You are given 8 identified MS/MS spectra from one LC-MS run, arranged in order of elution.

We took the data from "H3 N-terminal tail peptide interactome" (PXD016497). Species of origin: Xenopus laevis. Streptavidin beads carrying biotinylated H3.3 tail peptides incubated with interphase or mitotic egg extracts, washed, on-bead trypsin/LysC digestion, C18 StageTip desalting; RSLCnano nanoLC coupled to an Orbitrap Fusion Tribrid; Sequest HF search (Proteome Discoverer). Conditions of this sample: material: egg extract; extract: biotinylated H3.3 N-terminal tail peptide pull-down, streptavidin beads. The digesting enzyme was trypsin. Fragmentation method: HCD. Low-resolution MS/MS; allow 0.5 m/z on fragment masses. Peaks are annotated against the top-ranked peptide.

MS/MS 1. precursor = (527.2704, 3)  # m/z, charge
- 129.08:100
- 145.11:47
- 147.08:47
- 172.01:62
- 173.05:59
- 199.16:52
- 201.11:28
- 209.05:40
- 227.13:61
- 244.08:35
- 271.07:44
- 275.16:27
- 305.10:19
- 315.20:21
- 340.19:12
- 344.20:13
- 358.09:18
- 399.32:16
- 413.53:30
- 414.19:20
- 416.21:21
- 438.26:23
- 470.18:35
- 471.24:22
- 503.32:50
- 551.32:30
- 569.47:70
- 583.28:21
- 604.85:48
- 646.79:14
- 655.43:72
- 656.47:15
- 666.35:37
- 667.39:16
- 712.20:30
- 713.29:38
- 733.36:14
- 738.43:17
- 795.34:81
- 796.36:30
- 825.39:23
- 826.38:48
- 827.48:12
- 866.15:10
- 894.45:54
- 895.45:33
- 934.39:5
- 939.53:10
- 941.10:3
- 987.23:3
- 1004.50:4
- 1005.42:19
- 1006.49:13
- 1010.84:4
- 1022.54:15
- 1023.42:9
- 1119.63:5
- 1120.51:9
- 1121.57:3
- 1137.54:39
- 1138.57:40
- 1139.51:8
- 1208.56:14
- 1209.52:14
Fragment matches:
y(1)-H2O 129.08
y(6) 795.34
y(11) 2+ 655.43
y(9) 2+ 569.47
b(2) 172.01
y(7) 894.45
y(10) 2+ 604.85
y(1) 147.08
b(3) 271.07
y(9) 1137.54
y(5) 666.35
y(12) 3+ 470.18
y(7) isotope 895.45
y(4) 551.32
y(6) isotope 796.36
y(2) 275.16
y(3) 438.26
y(5) isotope 667.39
y(8) 1022.54
y(13) 2+ 733.36
y(10) 1208.56
y(11)-NH3 2+ or y(11)-H2O 2+ 646.79
y(9)-NH3 1120.51
y(8) isotope 1023.42
y(9)-H2O 1119.63
y(8)-H2O 1004.50
y(9)-NH3 isotope 1121.57
Likeliest peptide: NGVTADQVEDLYKK, probability 99%
Formula: C68H110N18O25; Theoretical neutral mass: 1578.7890 Da; Precursor error: +0.3 ppm; Share of listed intensity explained: 51%; Bond coverage: 13 of 13; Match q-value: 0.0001; Residues whose order the peaks leave open: none

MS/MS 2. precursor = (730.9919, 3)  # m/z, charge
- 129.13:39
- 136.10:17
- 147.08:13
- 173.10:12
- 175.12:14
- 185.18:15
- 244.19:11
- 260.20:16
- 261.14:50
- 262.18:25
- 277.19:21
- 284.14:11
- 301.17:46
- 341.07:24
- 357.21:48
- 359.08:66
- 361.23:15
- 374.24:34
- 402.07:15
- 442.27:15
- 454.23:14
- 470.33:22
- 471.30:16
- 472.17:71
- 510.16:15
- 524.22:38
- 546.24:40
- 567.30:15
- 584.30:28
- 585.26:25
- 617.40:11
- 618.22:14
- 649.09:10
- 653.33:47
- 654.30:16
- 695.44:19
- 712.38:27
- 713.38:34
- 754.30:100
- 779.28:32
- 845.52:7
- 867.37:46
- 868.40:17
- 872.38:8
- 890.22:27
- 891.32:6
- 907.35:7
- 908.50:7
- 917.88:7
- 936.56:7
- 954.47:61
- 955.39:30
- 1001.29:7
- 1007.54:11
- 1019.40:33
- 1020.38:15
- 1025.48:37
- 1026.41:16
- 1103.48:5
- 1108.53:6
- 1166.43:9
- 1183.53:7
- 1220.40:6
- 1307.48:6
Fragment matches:
y(6) 754.30
y(8) 954.47
y(5) 653.33
y(7) 867.37
b(2) 301.17
y(4) 524.22
y(9) 1025.48
a(3) 374.24
b(9) 1019.40
y(8) isotope 955.39
b(8) 890.22
imm. Y 136.10
y(7) isotope 868.40
y(9) isotope 1026.41
y(5) isotope 654.30
b(9) isotope 1020.38
b(3) 402.07
b(9) 2+ 510.16
y(3) 361.23
y(1) 175.12
y(2)-H2O 244.19
b(10) 1166.43
b(8)-H2O 872.38
b(9)-H2O 1001.29
y(8)-H2O 936.56
b(11)-NH3 1220.40
b(8) isotope 891.32
b(12)-NH3 1307.48
Likeliest peptide: YHTSQTGDEM[Oxidation]ASLTEYVSR, probability 99%
Formula: C91H139N25O36S; Theoretical neutral mass: 2189.9535 Da; Precursor error: +0.2 ppm; Share of listed intensity explained: 47%; Bond coverage: 12 of 18; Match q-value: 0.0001; Residues whose order the peaks leave open: Y1-H2, S4-D8, V17-S18

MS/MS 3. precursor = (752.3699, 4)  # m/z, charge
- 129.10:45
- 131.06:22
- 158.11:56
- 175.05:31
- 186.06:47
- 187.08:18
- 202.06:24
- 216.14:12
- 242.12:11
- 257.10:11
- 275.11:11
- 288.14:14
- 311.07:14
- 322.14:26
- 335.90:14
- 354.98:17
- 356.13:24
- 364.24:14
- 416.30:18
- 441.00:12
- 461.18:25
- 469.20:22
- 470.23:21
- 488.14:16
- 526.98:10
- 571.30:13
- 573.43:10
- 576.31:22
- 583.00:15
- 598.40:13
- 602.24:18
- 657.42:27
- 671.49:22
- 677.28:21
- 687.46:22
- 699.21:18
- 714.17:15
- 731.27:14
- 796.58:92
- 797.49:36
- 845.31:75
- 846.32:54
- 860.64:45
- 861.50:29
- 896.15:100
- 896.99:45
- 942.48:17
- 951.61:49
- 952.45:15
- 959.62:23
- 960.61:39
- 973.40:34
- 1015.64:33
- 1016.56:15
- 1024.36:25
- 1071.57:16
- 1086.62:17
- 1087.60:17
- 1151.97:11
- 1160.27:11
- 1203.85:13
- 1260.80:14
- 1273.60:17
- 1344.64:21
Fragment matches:
y(16) 2+ 896.15
y(14) 2+ 796.58
y(7) 845.31
a(2) 158.11
b(2) 186.06
y(1)-H2O 129.10
y(15) 2+ or b(17) 2+ 860.64
y(8) 973.40
y(3) 461.18
y(18) 2+ 1024.36
b(4)-H2O 356.13
b(5)-H2O 469.20
y(12) 2+ 687.46
y(4) 576.31
b(14)-H2O 2+ 699.21
b(25) 2+ 1273.60
y(9) 1086.62
y(23) 2+ 1260.80
y(6)-NH3 731.27
y(22) 2+ 1203.85
y(2) 275.11
y(2)-H2O 257.10
y(21) 2+ 1160.27
Likeliest peptide: NASTINSGSQQQAQSMSSIIKPGDDWKK, probability 99%
Formula: C125H204N38O46S; Theoretical neutral mass: 3005.4513 Da; Precursor error: -0.3 ppm; Share of listed intensity explained: 47%; Bond coverage: 14 of 27; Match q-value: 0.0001; From protein: ATP-dependent RNA helicase ddx6 (ddx6, P54824); Protein positions: 46-73; Residues whose order the peaks leave open: N1-A2, S3-I5, G8-Q10, A13-Q14, S15-M16, S17-I19, P22-D24

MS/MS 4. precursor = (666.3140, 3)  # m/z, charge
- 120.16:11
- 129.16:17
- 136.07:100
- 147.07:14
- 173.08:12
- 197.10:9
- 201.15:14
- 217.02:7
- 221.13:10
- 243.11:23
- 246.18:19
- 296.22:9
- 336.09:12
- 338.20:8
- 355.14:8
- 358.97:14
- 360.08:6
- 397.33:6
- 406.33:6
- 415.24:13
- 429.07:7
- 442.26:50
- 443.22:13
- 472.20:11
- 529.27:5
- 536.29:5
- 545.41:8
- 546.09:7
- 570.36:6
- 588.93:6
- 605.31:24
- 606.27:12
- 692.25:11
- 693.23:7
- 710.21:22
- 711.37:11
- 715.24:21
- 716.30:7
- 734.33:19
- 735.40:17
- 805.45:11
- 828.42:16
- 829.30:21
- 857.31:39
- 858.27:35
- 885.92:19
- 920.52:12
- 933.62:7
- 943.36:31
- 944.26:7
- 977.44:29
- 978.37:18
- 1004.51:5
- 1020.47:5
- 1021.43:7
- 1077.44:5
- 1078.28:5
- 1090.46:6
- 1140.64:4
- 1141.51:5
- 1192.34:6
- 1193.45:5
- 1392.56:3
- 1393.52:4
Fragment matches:
imm. Y 136.07
y(4) 442.26
b(7) 857.31
y(9) 977.44
y(5) 605.31
b(6) 710.21
a(7) 829.30
y(6) 734.33
y(2) 246.18
y(9) isotope 978.37
y(1) 147.07
b(3) 358.97
y(4) isotope 443.22
y(5) isotope 606.27
y(8) 920.52
y(3) 2+ 173.08
y(7) 805.45
b(6) isotope 711.37
b(6)-H2O 692.25
imm. F 120.16
b(7) 2+ 429.07
b(10) 1192.34
b(10) isotope 1193.45
b(8) 1020.47
b(9) 1077.44
y(10) 1140.64
b(12) 1392.56
Likeliest peptide: DSRYSTFYGDAEYPVVK, probability 99%
Formula: C91H129N21O30; Theoretical neutral mass: 1995.9214 Da; Precursor error: -0.6 ppm; Share of listed intensity explained: 56%; Bond coverage: 12 of 16; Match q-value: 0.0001; Residues whose order the peaks leave open: D1-R3, Y4-T6

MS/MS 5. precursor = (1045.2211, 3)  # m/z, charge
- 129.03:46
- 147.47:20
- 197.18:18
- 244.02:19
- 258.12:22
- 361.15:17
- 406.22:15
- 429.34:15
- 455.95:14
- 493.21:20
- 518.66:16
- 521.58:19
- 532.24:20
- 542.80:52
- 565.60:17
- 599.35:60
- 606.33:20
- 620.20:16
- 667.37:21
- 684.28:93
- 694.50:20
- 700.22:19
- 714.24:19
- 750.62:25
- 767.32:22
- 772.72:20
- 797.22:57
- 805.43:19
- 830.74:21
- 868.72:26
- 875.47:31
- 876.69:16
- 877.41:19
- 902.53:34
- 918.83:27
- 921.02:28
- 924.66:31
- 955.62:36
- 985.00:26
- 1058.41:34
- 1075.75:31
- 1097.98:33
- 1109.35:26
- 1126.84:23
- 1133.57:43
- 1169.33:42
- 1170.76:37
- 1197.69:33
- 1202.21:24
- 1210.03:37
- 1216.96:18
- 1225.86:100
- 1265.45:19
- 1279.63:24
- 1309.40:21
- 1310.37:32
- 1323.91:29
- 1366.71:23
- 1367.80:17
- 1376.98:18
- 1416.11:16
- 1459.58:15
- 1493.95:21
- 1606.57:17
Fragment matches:
b(22) 2+ 1225.86
y(7) 684.28
b(10) 2+ 599.35
y(8) 797.22
b(9) 2+ 542.80
y(1)-H2O 129.03
b(20) 2+ 1133.57
b(21) 2+ 1169.33
b(25) 3+ 902.53
b(10) 1197.69
b(19) 2+ 1097.98
b(15)-H2O 2+ 875.47
y(14) 1366.71
y(25) 2+ or b(24)-NH3 2+ 1309.40
b(28) 2+ 1493.95
b(8) 2+ 493.21
b(18) 3+ 694.50
b(22)-NH3 2+ or b(22)-H2O 2+ 1216.96
y(14) isotope 1367.80
b(3)-H2O 361.15
y(4) 429.34
Likeliest peptide: YQSHREAIVILCKPEAELNAAIPSANPAK, probability 90%
Formula: C138H225N39O42S; Theoretical neutral mass: 3132.6390 Da; Precursor error: +0.8 ppm; Share of listed intensity explained: 45%; Bond coverage: 11 of 28; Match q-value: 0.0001; Residues whose order the peaks leave open: Y1-I8, L11-E15, A16-L18, P23-A25, N26-A28

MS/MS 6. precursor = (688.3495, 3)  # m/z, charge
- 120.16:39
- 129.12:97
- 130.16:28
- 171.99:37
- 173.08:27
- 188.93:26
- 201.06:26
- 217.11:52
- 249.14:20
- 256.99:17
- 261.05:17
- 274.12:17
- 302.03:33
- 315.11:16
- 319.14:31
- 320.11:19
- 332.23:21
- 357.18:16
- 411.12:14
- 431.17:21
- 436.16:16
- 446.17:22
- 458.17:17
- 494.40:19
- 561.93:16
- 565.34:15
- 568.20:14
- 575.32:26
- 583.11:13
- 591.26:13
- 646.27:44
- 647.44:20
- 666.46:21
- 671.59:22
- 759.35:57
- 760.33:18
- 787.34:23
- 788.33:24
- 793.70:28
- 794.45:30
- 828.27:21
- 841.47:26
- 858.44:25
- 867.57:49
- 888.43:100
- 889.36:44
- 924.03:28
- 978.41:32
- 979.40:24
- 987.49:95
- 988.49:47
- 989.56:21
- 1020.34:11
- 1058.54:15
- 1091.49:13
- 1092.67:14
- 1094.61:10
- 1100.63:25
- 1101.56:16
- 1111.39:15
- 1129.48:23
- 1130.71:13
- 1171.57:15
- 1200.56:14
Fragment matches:
b(2) 217.11
y(14) 2+ 867.57
imm. F 120.16
a(3) 302.03
y(7) 978.41
y(15) 2+ 924.03
y(6) 841.47
y(7) isotope 979.40
y(10) 2+ 671.59
y(4) 565.34
y(8) 1091.49
Likeliest peptide: SELFGTSHLIHEFVQYR, probability 99%
Formula: C95H139N25O27; Theoretical neutral mass: 2062.0272 Da; Precursor error: -0.3 ppm; Share of listed intensity explained: 19%; Bond coverage: 7 of 16; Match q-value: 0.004; Residues whose order the peaks leave open: S1-E2, F4-S7, H8-L9, E12-F13, V14-R17

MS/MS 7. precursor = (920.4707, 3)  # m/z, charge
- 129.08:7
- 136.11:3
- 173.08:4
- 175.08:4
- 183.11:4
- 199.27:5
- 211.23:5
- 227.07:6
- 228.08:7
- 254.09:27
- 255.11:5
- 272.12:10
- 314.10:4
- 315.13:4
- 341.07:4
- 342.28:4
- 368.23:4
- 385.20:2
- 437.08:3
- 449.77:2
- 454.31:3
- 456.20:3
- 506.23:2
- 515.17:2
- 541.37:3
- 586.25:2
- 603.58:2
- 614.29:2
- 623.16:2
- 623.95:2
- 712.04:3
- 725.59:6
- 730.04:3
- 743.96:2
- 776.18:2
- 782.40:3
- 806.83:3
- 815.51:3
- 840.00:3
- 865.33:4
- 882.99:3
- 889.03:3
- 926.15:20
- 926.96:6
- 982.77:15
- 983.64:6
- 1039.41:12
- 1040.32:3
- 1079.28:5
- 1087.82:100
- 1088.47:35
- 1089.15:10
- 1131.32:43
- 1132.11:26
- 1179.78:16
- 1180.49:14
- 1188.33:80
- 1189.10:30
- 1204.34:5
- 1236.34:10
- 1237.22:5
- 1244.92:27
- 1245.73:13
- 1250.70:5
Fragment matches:
y(17) 2+ 1087.82
y(19) 2+ 1188.33
y(18) 2+ 1131.32
y(20) 2+ 1244.92
b(3)-H2O 254.09
y(14) 2+ 926.15
y(15) 2+ 982.77
y(16) 2+ 1039.41
b(3) 272.12
y(1) 175.08
imm. Y 136.11
y(6) 782.40
b(4) 385.20
y(11) 2+ 743.96
b(6) 586.25
Likeliest peptide: ASILNSPLISNYQLYWNSYNSRR, probability 99%
Formula: C124H187N35O37; Theoretical neutral mass: 2758.3827 Da; Precursor error: +2.7 ppm; Share of listed intensity explained: 53%; Bond coverage: 10 of 22; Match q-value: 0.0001; Residues whose order the peaks leave open: A1-I3, S10-Y12, Q13-N17, S18-R22

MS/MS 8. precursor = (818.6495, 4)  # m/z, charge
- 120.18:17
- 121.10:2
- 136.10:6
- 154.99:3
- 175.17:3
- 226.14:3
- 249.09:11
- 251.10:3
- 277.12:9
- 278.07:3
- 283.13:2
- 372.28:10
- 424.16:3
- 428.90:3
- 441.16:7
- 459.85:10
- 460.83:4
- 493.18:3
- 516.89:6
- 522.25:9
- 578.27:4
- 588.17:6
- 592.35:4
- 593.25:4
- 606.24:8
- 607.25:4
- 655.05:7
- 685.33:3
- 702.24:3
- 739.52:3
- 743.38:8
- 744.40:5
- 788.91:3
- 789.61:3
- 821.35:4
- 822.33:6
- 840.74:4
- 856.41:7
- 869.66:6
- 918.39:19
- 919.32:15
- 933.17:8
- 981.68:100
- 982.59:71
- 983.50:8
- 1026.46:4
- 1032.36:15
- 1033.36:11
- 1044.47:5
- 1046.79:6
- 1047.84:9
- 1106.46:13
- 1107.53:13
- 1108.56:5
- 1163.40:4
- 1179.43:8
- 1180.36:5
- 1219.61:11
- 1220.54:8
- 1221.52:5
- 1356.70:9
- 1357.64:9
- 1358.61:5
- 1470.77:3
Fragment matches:
y(19) 2+ 981.68
y(8) 918.39
imm. F 120.18
b(9) 1032.36
y(10) 1106.46
b(9) isotope 1033.36
a(2) 249.09
y(11) 1219.61
y(8) 2+ or b(8) 2+ 459.85
y(12) isotope 1357.64
y(4) 522.25
y(29)-H2O 3+ or y(29)-NH3 3+ 1047.84
y(12) 1356.70
b(2) 277.12
y(11) isotope 1220.54
y(18) 2+ 933.17
b(10) 1179.43
imm. Y 136.10
b(10) isotope 1180.36
y(7) 821.35
b(5) 592.35
y(1) 175.17
Likeliest peptide: IYAEDPDNNFMPGAGPLLHLSTPPSDVFTR, probability 99%
Formula: C147H219N37O46S; Theoretical neutral mass: 3270.5656 Da; Precursor error: +1.0 ppm; Share of listed intensity explained: 52%; Bond coverage: 13 of 29; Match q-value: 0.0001; Residues whose order the peaks leave open: I1-Y2, A3-D5, P6-N9, G13-L18, S21-T22, P24-D26, V27-T29